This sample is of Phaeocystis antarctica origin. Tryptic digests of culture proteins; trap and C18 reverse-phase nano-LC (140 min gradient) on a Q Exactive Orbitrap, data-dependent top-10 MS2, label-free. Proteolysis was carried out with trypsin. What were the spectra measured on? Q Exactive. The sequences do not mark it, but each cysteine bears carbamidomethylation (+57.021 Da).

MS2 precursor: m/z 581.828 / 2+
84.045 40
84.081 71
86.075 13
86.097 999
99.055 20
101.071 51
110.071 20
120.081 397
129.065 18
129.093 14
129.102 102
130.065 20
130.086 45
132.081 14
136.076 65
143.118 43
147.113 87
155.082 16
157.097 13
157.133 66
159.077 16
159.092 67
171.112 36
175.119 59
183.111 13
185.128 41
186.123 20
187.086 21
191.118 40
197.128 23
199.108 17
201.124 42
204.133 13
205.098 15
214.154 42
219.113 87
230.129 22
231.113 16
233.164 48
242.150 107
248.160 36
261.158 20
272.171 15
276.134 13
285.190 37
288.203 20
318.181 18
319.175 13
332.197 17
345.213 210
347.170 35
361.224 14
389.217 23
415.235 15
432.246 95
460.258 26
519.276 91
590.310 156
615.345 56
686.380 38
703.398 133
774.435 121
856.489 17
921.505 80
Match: AGIFAIASSPTK [99%]
Share of listed intensity explained: 81%; Protein's organism: Phaeocystis antarctica; Order not shown by the fragments: A1-G2
Fragment ions:
m/z 147.113: y1
m/z 248.160: y2
m/z 345.213: y3
m/z 432.246: y4
m/z 519.276: y5
m/z 590.310: y6
m/z 703.398: y7
m/z 774.435: y8
m/z 921.505: y9
m/z 129.065: b2
m/z 242.150: b3
m/z 389.217: b4
m/z 460.258: b5
m/z 129.102: y1-H2O
m/z 130.086: y1-NH3
m/z 101.071: a2
m/z 214.154: a3
m/z 361.224: a4
m/z 143.118: int(GI-CO)
m/z 157.133: int(AI-CO)
m/z 159.077: int(AS)
m/z 171.112: int(GI)
m/z 185.128: int(AI)
m/z 191.118: int(FA-CO)
m/z 199.108: int(PT)
m/z 219.113: int(FA)
m/z 233.164: int(IF-CO)
m/z 261.158: int(IF)
m/z 318.181: int(GIF)
m/z 332.197: int(IFA)
m/z 84.081: imm(K-NH3)
m/z 86.097: imm(L/I)
m/z 120.081: imm(F)